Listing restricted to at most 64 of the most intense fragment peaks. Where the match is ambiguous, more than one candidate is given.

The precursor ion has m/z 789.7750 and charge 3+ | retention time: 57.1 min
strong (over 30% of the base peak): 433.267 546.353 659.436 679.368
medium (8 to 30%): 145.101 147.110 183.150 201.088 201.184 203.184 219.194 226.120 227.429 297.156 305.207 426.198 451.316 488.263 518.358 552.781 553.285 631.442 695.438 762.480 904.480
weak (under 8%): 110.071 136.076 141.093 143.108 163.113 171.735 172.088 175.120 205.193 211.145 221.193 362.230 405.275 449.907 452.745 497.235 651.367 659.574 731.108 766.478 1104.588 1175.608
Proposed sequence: [iTRAQ8plex]-GPGYPQAEALLAEAMLK[iTRAQ8plex]
P(correct): 90%
Modifications: an iTRAQ 8-plex tag on the N-terminus and an iTRAQ 8-plex tag on K17
Chemical formula: C93[13C]14H175N25[15N]2O30S
Calculated mass: 2366.3129 Da
Precursor mass error: -4.1 ppm
Backbone bonds with an ion: 6 of 16
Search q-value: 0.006
Observed mass: 2366.303 Da
Stretches of unproven order: P2-Y4, P5-Q6, A7-E13, M15-L16
Matched peaks:
451.32 → y1+
695.44 → y3+
766.48 → y4+
362.23 → b1+
679.37 → b4+
904.48 → b6+
136.08 → Imm-Y

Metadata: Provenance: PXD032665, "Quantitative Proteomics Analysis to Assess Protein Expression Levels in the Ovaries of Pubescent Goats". Sample species: Capra hircus. Sample conditions: strain: Anhui white goat; material: ovary; itraq mix: prepubertal and pubertal ovaries. The protease here was trypsin. Which instrument? Q Exactive HF.